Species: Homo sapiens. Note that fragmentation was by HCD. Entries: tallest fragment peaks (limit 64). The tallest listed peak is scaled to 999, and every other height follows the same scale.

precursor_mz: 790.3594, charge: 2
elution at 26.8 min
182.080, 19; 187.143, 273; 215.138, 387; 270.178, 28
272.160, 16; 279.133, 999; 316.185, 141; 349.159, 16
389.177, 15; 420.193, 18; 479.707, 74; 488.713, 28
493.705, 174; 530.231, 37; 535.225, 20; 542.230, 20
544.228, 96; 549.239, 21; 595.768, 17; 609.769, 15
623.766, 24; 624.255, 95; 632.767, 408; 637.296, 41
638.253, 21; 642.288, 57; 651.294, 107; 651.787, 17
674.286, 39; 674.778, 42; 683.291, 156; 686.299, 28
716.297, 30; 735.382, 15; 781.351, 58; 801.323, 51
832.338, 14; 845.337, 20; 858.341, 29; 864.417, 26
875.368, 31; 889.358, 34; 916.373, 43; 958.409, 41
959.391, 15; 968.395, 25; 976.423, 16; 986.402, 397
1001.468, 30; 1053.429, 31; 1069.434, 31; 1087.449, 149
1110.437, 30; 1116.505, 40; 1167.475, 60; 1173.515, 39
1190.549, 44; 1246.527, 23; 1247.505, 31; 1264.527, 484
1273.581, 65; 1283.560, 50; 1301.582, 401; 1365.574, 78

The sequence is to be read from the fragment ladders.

Precursor record: m/z 790.3594 | charge 2+ | neutral mass 1578.704 Da.

y series, read from the C-terminus, beginning at water plus a proton (19.018):
y1 182.080: +163.062 = Y
y2 279.133: +97.053 = P
y? 716.297: +437.164 = a gap (residues unknown)
y? 845.337: +129.040 = E
y? 916.373: +71.036 = A
y? 1053.429: +137.056 = H
y? 1167.475: +114.046 = a mass that would fit N, or G + G
y? 1264.527: +97.052 = P
y? 1365.574: +101.047 = T
Subtracting the last y ion from MH+: 214.14 = a gap that could be L/I + T

b ions read from the N-terminal end; the starting point is a proton (1.007):
b2 215.138: +214.131 = a gap that could be L/I + T
b3 316.185: +101.047 = T
b? 864.417: +548.232 = a gap (residues unknown)
b? 1001.468: +137.051 = H
b? 1116.505: +115.037 = D
b? 1173.515: +57.010 = G
b? 1301.582: +128.067 = Q
Interval from the last b ion to the full peptide (MH+ less H2O): 260.12 = a gap that could be L/I + M(+15.99), or P + Y

Sequence with mass gaps: (214.131 Da)TP(114.046 Da)HAEHDGQPY.

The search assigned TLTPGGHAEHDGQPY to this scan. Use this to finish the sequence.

TL weighs 214.132, for the gap of 214.131.
GG weighs 114.043, for the gap of 114.046.
Whole peptide: calculated 1578.706 Da, measured 1578.704.

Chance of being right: 99%
Assigned peaks:
182.08 → y1
279.13 → y2
716.30 → y6
845.34 → y7
916.37 → y8
1053.43 → y9
1167.48 → y11
1264.53 → y12
632.77 → y12 2+
1365.57 → y13
683.29 → y13 2+
215.14 → b2
316.19 → b3
864.42 → b9
1001.47 → b10
1116.51 → b11
1173.52 → b12
1301.58 → b13
651.29 → b13 2+
389.18 → y3-H2O
1246.53 → y12-H2O
1247.51 → y12-NH3
623.77 → y12-H2O 2+
624.26 → y12-NH3 2+
674.29 → y13-H2O 2+
674.78 → y13-NH3 2+
1283.56 → b13-H2O
642.29 → b13-H2O 2+
187.14 → a2
1273.58 → a13
781.35 → precursor-H2O 2+
349.16 → int PGGH
549.24 → int PGGHAE